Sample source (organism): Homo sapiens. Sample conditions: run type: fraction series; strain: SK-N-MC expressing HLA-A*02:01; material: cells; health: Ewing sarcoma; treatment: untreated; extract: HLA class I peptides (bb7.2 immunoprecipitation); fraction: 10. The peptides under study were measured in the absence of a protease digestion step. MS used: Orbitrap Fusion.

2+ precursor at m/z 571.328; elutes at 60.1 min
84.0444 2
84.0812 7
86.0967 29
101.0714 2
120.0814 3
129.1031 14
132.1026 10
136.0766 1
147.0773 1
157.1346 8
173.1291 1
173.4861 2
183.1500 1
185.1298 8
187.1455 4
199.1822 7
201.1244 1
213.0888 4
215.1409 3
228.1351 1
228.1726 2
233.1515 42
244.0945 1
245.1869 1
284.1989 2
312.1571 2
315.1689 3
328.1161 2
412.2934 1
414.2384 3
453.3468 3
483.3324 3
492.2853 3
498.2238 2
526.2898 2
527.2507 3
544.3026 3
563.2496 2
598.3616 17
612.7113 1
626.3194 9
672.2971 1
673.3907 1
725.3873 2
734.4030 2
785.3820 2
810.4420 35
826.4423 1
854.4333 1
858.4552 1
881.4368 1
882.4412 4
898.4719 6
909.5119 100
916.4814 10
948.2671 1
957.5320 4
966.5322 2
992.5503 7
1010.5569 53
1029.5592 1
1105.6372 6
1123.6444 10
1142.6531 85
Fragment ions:
- y1 +L, 132.1026
- y2 +T, 233.1515
- y5 +PDV, 544.3026
- y8 +KAD, 858.4552
- y9 +V, 957.5320
- b2 +AL, 185.1298
- b3 +V, 284.1989
- b4 +K, 412.2934
- b5 +A, 483.3324
- b6 +D, 598.3616
- b8 +PD, 810.4420
- b9 +V, 909.5119
- b10 +T, 1010.5569
- y2-H2O, 215.1409
- y5-H2O, 526.2898
- b10-H2O, 992.5503
- a2, 157.1346
- int(VT-CO), 173.1291
- int(VT), 201.1244
- int(DP), 213.0888
- int(VK), 228.1726
- int(PDV), 312.1571
- int(KAD), 315.1689
- int(DPD), 328.1161
- int(VKAD), 414.2384
- imm(K-NH3), 84.0812
- imm(L/I), 86.0967
Suggested sequence: ALVKADPDVTL
Confidence in the match: firm, 99%
Modifications: none
Calculated mass: 1140.6390 Da
Bonds covered: 8 of 10
Protein: DNA polymerase epsilon subunit 4 (POLE4, Q9NR33)
Residues: 48-58
Further peaks fit a co-eluting peptide: LLNEDGKQLL (2+, m/z 571.83): y2 245.1869, y6 673.3907, b8 898.4719, y8 916.4814, y9 1029.5592